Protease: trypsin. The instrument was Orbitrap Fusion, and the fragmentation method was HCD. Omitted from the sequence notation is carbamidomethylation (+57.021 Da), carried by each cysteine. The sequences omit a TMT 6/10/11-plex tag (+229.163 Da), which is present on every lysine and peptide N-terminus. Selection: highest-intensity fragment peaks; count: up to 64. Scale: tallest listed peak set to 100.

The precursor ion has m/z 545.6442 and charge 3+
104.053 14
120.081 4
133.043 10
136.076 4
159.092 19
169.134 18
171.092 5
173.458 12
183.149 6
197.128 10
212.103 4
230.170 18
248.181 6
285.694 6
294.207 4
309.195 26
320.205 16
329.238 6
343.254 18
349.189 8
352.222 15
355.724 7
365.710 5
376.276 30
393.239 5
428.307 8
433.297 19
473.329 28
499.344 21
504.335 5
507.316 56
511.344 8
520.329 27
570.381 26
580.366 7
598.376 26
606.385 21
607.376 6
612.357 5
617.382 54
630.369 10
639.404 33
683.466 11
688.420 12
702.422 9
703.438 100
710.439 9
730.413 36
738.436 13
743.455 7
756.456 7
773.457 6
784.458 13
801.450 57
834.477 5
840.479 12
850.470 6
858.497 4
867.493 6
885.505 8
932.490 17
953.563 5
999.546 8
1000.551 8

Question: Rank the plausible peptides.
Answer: VVAACAMPVMK
Estimated confidence: firm, 99%

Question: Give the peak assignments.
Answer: y1 (376.28) | y2 (507.32) | y3 (606.39) | y4 (703.44) | y4++ (352.22) | y5 (834.48) | b1 (329.24) | b2 (428.31) | b3 (499.34) | b4 (570.38) | b5 (730.41) | b6 (801.45) | b7 (932.49) | a5 (702.42) | a6 (773.46) | internal PV-CO (169.13) | internal PV (197.13) | immonium M (104.05) | immonium C(cam) (133.04) | tag ion (230.17)

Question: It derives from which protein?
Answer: NADH-ubiquinone oxidoreductase 75 kDa subunit, mitochondrial (NDUFS1, P28331), residues 88 to 98.

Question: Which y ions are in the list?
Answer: y1, y2, y3, y4 and y5.